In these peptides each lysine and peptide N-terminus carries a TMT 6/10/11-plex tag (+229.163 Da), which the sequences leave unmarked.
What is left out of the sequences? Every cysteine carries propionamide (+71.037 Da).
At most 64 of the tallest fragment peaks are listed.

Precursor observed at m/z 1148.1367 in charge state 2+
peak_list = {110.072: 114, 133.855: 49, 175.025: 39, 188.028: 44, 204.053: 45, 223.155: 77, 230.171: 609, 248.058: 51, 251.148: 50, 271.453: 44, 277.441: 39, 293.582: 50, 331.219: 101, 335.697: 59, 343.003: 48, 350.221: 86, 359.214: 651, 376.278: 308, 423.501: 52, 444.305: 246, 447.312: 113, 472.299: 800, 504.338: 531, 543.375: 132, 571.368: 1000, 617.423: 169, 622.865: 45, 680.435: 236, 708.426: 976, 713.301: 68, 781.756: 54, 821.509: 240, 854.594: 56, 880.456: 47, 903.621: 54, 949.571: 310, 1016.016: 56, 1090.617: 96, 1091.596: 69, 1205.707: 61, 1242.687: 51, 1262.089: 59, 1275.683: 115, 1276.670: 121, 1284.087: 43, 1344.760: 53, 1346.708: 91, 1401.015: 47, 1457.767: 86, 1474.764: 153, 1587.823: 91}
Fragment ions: H immonium at 110.072; intact tag at 230.171; a1 at 331.219; int. IVH at 350.221; b1 at 359.214; y1 at 376.278; a2 at 444.305; y2 at 447.312; b2 at 472.299; y3 at 504.338; a3 at 543.375; b3 at 571.368; y4 at 617.423; a4 at 680.435; b4 at 708.426; b5 at 821.509; b6 at 949.571; b9 at 1205.707; y10 at 1275.683; y11 at 1346.708; y12 at 1474.764
What it could be:
- EIVHIQAGQCGNQIGAK (weak)
- EIVHLQAGQCGNQIGAK (weak)
The I/L forms fit the peaks equally well.
Precursor neutral mass: 2294.259 Da

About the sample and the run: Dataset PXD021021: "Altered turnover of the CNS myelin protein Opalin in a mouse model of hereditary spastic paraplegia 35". Origin (species): Mus musculus. Sample conditions: material: brain myelin; mixed conditions: wild type and FA2H knockout at 6, 13 and 17 months. Proteins were digested with trypsin. The spectra were recorded on LTQ Orbitrap Velos. These are deconvoluted peaks, so an ion of higher charge, the precursor included, can appear at its 1+ m/z.